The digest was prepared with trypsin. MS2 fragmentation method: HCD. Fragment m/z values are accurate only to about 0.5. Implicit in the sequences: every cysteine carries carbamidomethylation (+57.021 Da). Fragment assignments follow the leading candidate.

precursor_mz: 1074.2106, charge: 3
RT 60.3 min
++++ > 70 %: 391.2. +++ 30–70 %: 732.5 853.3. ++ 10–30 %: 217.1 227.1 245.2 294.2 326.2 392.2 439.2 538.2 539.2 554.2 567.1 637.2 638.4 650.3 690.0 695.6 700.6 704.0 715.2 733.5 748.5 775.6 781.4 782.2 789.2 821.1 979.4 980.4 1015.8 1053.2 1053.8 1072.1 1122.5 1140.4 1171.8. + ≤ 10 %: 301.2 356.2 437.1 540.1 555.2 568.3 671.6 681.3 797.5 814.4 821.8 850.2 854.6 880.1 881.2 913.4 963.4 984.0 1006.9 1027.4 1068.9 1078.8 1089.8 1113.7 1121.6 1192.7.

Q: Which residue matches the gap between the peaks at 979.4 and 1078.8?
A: Peak-to-peak difference 99.4; matches valine (V), residue mass 99.1.

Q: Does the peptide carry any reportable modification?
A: Yes, record oxidation on M6.

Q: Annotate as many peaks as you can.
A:
| m/z | ion |
|---|---|
| 294.2 | y2 |
| 301.2 | b3 |
| 391.2 | y3 |
| 392.2 | y3 iso1 |
| 554.2 | y4 |
| 555.2 | y4 iso1 |
| 567.1 | b5 |
| 568.3 | b5 iso1 |
| 650.3 | y5-NH3 |
| 704.0 | b12²⁺ |
| 715.2 | b19³⁺ |
| 732.5 | b13²⁺ or y19³⁺ |
| 781.4 | y6 |
| 789.2 | b14²⁺ |
| 853.3 | b15²⁺ |
| 913.4 | b8 |
| 979.4 | y8 |
| 1015.8 | b18²⁺ |
| 1072.1 | b19²⁺ |
| 1078.8 | y9 |
| 1121.6 | b20²⁺ |
| 1140.4 | b10 |

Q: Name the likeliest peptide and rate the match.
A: GNEEHM[+15.9949]AQINEHGIQPIDLVVVNLYPFK (prob. 99%)

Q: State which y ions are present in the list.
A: y2, y3, y4, y6, y8 and y9.

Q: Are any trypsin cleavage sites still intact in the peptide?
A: None.

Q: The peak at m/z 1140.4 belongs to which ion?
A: m/z: 1140.4 | Ion: b10 | Description: the first 10 residues (GNEEHMAQIN), charge 1+